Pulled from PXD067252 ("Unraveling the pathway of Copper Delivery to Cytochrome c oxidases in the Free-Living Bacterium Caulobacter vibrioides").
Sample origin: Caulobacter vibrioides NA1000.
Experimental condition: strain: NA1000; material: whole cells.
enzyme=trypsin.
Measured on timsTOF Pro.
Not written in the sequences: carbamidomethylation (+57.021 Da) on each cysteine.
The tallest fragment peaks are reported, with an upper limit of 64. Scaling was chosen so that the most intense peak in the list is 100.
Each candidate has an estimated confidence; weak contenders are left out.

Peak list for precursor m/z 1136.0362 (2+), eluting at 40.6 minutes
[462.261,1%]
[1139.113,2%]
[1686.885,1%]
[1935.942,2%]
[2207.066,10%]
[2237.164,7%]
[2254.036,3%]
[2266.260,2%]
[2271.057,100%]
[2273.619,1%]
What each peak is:
462.261  y4
1935.942  y17
2271.057  p
Rank 1: YGDNAPM[Oxidation]AVIEFVDRDVSEK
Estimated confidence: tentative, 60%
Close rivals: none of these, tentative, 40%